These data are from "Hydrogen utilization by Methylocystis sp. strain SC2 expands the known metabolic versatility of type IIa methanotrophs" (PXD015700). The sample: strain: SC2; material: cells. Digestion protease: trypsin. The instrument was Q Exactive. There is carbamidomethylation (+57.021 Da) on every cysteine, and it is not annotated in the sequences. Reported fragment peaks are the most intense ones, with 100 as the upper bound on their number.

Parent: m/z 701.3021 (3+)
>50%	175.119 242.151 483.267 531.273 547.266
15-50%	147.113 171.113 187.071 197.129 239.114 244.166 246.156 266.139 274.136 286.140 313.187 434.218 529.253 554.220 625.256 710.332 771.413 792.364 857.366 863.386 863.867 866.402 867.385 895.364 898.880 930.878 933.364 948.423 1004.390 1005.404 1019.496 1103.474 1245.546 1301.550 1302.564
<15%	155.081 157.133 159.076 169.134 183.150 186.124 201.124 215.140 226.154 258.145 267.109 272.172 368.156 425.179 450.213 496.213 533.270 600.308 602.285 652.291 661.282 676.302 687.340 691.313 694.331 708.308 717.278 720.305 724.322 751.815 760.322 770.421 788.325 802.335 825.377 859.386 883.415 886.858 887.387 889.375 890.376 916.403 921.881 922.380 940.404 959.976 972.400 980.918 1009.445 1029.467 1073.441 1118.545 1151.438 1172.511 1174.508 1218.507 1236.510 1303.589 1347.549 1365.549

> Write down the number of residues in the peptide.
19 residues long.

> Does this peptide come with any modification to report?
Yes, report oxidation on M13 and oxidation on M17.

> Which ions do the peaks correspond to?
y1+ 175.12
b3+ 242.15
y2+ 246.16
y5++ 274.14
b4+ 313.19
internal ETH 368.16
internal GETH 425.18
y4+ 450.21
y5-CH4SO+ 483.27
y5+ 547.27
b7+ 600.31
y6+ 710.33
y12++ 751.82
y13++ 802.34
y7+ 857.37
b9+ 866.40
y15-NH3++ 886.86
y15++ 895.36
y16-CH4SO++ 898.88
y16-H2O++ 921.88
y16-NH3++ 922.38
y16++ 930.88
y8+ 972.40
y9-CH4SO+ 1009.45
b10+ 1029.47
y9+ 1073.44
y10-CH4SO+ 1172.51
y10-H2O+ 1218.51
y10+ 1236.51
b12+ 1245.55
y11-CH4SO+ 1301.55
y11-CH4SO+ M+1 1302.56
y11-H2O+ 1347.55
y11+ 1365.55

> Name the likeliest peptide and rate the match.
AAVAGETHEYTDM[+15.9949]YPGM[+15.9949]AR
Probability: 95%